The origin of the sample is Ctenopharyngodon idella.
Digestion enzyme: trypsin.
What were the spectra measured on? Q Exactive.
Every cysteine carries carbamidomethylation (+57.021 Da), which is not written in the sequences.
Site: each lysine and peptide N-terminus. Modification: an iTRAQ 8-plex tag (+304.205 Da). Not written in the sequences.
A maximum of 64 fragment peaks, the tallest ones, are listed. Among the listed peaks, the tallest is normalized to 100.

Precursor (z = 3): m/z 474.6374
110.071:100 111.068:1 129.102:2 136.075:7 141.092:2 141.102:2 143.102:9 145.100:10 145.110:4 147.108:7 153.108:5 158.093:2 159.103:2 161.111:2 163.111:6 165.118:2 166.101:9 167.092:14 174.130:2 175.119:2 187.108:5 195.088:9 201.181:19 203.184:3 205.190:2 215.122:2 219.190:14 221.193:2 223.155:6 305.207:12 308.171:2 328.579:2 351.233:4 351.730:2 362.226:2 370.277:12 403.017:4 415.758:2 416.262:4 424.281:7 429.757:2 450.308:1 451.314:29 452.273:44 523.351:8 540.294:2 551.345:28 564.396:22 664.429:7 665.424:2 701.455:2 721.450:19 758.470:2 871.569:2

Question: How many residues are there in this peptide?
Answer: Its length is 7 residues.

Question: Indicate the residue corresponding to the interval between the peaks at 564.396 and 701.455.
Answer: The distance between the peaks is 137.059, which fits the residue mass of histidine (H), 137.059.

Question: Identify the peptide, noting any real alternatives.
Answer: FVIGHLK [very likely]

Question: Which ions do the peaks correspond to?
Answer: {"110.071": "immonium H", "452.273": "b1+", "451.314": "y1+", "551.345": "b2+", "564.396": "y2+", "721.450": "b4+", "167.092": "int(GH-CO)", "195.088": "int(GH)", "523.351": "a2+", "664.429": "b3+", "424.281": "a1+", "351.233": "y3++", "758.470": "y4+", "308.171": "int(IGH)", "429.757": "b5++", "701.455": "y3+"}